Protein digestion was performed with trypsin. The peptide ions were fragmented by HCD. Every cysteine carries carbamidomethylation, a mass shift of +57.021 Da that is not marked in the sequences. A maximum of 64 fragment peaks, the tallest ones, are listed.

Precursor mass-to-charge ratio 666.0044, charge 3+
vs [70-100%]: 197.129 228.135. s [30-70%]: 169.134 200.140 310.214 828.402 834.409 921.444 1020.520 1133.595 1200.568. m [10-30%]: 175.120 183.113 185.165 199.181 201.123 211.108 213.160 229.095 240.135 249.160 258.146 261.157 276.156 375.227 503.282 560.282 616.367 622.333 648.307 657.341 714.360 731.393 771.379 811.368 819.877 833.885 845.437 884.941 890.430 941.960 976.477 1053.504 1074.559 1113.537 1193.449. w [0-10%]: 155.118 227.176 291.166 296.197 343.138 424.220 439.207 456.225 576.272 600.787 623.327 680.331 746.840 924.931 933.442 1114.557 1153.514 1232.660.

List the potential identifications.
ININNNISHMNDIQVEK
Chance of being right: 99%

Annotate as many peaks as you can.
228.135,b2
200.140,a2
1020.520,b9
1200.568,y10
828.402,y14++
183.113,int. IS-H2O
276.156,y2
884.941,y15++
211.108,b2-NH3
375.227,y3
258.146,y2-H2O
941.960,y16++
657.341,y11++
616.367,y5
1113.537,y9
229.095,int. NN
976.477,y8
819.877,y14-NH3++
201.123,int. IS
503.282,y4
845.437,y7
771.379,y13++
714.360,y12++
731.393,y6
600.787,y10++
933.442,y16-NH3++
343.138,int. NNN

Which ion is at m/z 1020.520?
m/z: 1020.520 | Ion: b9 | Description: the first 9 residues (ININNNISH), charge 1+